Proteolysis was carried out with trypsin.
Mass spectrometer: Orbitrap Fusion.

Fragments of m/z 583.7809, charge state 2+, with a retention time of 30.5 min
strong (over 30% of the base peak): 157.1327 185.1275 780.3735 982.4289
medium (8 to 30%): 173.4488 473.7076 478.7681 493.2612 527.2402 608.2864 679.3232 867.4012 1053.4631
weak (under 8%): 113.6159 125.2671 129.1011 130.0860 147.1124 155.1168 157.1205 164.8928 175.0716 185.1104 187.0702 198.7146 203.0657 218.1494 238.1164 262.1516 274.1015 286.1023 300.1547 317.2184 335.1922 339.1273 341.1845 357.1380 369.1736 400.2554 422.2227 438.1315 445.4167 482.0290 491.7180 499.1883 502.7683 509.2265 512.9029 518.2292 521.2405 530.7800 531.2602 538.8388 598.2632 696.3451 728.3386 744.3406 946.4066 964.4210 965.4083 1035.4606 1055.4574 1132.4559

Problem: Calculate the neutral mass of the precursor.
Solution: 1165.547 Da, from (m/z − 1.00728) × 2.

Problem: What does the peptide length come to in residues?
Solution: 12 residues long.

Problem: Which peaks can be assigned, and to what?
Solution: 129.10 y1-H2O, 130.09 y1-NH3, 147.11 y1, 157.13 a2, 175.07 internal SS, 185.13 b2, 187.07 internal AN[Deamidated], 203.07 internal N[Deamidated]S, 274.10 internal AN[Deamidated]S, 300.15 b3, 335.19 y3, 369.17 b4-H2O, 422.22 y4, 491.72 y10^2+, 493.26 y5, 518.23 y11-H2O^2+, 527.24 y11^2+, 608.29 y6, 679.32 y7, 780.37 y8, 867.40 y9, 964.42 y10-H2O, 965.41 y10-NH3, 982.43 y10, 1035.46 y11-H2O, 1053.46 y11

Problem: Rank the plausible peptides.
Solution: LAN[Deamidated]STADASSTK (prob. 99%)

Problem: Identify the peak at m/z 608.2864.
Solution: Ion: y6. m/z: 608.2864. Corresponds to the last 6 residues (DASSTK), charge 1+.

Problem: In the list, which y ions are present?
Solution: y1, y3, y4, y5, y6, y7, y8, y9, y10 and y11.

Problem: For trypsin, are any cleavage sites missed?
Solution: Zero missed sites.

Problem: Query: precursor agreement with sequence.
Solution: Theory gives m/z 583.7804; the error is then +0.8 ppm.